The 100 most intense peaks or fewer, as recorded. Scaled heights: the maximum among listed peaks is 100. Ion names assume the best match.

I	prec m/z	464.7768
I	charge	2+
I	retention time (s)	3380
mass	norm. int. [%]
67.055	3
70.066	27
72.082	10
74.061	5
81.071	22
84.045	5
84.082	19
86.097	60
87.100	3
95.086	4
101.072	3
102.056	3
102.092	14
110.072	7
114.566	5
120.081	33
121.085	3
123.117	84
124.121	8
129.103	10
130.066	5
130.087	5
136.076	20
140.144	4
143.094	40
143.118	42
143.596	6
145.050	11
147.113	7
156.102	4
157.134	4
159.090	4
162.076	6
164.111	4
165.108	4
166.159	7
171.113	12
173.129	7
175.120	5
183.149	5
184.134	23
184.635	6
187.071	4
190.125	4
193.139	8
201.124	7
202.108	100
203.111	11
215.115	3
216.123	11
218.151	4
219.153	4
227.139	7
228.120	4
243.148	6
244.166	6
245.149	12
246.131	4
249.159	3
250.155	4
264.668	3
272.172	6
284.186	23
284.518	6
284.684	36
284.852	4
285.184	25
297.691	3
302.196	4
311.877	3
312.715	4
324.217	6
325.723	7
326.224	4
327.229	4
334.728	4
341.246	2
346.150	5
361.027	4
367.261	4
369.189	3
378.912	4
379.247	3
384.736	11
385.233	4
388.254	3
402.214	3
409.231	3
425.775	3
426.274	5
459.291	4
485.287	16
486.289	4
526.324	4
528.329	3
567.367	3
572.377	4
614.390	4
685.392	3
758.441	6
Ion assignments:
y1+ +K 147.113
y2+ +A 218.151
y4+ +GL 388.254
y5+ +A 459.291
y6+ +L 572.377
y8+ +GE 758.441
b2+ +GL 171.113
y1-H2O+ 129.103
y1-NH3+ 130.087
y2-NH3+ 201.124
a2+ 143.118
immonium E-H2O 84.045
immonium K-NH3 84.082
immonium L/I 86.097
immonium E 102.056
immonium L/I iso1 87.100
Hits:
* GLGELAGLAK (99%)
Elemental formula: C41H73N11O13
Calculated monoisotopic mass: 927.5389 Da
Cleavages seen: 6 of 9
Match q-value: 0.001
Order not shown by the fragments: G1-L2, G3-E4, G7-L8

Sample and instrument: The sample derives from Ectocarpus siliculosus. Recorded for this sample: strain: Ec32; material: histones from isolated nuclei; extract: acid-extracted histones, SDS-PAGE gel band, protease digest. For digestion, trypsin was used. Measured on Q Exactive HF-X (HCD).